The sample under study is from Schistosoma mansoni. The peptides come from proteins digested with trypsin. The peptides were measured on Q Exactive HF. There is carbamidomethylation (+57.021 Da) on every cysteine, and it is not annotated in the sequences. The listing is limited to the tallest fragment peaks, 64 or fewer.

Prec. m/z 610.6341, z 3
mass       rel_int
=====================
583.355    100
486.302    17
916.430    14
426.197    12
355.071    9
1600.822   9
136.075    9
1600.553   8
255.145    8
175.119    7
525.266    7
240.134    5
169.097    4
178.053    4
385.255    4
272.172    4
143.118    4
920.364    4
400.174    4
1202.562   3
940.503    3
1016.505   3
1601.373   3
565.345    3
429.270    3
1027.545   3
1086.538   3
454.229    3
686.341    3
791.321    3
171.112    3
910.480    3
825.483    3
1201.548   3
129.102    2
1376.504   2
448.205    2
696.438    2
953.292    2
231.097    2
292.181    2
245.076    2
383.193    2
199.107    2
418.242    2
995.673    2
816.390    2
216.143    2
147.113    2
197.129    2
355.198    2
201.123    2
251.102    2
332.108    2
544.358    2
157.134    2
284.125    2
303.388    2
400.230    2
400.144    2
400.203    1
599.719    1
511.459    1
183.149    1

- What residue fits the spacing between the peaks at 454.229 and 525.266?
  Spacing 71.037 -> alanine (A), residue mass 71.037.

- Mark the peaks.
  * 175.119 = y1
* 272.172 = y2
* 385.255 = y3
* 486.302 = y4
* 583.355 = y5
* 292.181 = y5^2
* 696.438 = y6
* 825.483 = y7
* 940.503 = y8
* 1027.545 = y9
* 383.193 = b4
* 454.229 = b5
* 525.266 = b6
* 255.145 = y2-NH3
* 565.345 = y5-H2O
* 355.198 = a4
* 169.097 = int. PA
* 171.112 = int. PT-CO
* 199.107 = int. PT
* 240.134 = int. PAA
* 245.076 = int. DE
* 251.102 = int. YS
* 284.125 = int. DPA
* 332.108 = int. SDE
* 426.197 = int. PAAAD
* 136.075 = imm. Y

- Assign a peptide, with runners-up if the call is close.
  VDPAAADYSDEIPTLPR (confidence 0.99)

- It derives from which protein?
  Protein RER1 (G4VBM7), residues 84 to 100.

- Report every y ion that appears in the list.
  y1, y2, y3, y4, y5, y6, y7, y8 and y9.

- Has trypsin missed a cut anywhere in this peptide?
  Missed sites: 0.

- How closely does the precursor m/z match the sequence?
  The m/z calculates to 610.6354, so the error is -2.1 ppm.